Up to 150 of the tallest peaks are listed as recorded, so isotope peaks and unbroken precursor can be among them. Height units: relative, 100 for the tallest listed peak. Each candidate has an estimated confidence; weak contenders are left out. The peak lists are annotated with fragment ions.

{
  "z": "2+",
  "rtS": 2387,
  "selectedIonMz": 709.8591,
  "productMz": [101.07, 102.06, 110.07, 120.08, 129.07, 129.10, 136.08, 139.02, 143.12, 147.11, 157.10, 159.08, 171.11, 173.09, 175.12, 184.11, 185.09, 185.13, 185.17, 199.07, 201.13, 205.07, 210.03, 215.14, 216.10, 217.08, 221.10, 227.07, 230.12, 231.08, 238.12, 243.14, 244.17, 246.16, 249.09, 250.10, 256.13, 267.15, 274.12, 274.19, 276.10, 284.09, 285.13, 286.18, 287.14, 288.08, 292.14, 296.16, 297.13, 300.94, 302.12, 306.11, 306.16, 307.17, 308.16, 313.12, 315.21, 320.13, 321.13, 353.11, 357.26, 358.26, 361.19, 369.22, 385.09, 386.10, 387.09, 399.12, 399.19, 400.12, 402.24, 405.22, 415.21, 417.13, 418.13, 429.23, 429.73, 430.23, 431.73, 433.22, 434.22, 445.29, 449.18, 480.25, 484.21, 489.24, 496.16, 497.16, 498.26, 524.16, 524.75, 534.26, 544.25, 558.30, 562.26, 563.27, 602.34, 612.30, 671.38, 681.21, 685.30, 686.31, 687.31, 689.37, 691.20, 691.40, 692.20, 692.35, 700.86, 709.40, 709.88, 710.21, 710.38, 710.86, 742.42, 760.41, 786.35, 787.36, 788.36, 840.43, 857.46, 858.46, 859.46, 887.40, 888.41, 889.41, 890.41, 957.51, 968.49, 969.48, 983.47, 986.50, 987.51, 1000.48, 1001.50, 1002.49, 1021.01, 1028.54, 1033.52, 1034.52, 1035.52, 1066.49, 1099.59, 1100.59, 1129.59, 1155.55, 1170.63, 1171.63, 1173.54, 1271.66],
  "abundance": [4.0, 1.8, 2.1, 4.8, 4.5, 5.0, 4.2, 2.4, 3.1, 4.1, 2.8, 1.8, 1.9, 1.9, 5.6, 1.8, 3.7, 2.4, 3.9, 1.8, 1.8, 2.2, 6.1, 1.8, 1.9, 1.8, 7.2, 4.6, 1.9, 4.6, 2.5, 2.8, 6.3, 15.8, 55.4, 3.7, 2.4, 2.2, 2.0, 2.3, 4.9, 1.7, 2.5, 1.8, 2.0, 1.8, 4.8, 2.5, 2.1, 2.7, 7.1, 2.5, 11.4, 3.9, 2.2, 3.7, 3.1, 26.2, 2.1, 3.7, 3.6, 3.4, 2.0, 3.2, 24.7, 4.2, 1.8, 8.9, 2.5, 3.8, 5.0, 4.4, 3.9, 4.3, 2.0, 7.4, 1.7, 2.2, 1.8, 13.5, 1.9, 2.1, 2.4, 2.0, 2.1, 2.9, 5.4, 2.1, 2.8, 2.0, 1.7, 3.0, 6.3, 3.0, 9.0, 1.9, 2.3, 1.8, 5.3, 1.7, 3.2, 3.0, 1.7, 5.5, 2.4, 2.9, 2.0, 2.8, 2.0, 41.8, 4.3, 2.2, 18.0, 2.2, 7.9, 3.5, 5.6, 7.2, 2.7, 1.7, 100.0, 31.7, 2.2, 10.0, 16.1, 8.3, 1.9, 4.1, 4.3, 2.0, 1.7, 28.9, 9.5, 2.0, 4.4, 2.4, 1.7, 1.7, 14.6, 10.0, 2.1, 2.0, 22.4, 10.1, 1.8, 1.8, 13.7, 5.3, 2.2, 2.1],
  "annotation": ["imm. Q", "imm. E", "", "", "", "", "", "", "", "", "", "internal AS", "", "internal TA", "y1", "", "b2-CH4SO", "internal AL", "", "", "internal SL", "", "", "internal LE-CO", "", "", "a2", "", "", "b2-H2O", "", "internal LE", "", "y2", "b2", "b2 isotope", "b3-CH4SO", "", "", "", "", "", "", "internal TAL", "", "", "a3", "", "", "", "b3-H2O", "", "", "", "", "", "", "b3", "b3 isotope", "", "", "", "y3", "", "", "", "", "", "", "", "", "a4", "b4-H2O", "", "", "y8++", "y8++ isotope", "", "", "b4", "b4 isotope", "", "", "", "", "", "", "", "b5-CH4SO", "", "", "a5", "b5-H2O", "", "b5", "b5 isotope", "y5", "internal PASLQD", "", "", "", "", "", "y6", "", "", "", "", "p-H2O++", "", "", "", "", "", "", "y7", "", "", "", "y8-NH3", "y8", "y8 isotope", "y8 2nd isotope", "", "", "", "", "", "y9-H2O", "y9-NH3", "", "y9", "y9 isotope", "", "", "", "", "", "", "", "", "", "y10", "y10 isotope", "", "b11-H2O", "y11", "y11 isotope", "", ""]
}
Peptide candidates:
1. M[Oxidation]TALEPASLQDAR: 0.99
Modified residues: oxidation on M1 | Chemical formula: C58H99N17O22S | Monoisotopic mass: 1417.6871 Da | Precursor mass error: +11.6 ppm | Neutral mass: 1417.704 Da | Residues the ladder does not order: M1-T2, L9-Q10
Likely co-fragmented peptide: EDGDITTTYDMR, charge 2, m/z 708.81; its peaks: y2 306.16, b4 417.13, y5 685.30, y6 786.35, y7 887.40, y8 1000.48

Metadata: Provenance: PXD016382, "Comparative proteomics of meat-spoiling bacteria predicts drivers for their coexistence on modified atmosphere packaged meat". Sample conditions: material: bacterial cells; medium: meat simulation medium; time: exponential growth phase. The peptides come from proteins digested with trypsin. Spectra were recorded on Q Exactive HF-X using HCD fragmentation.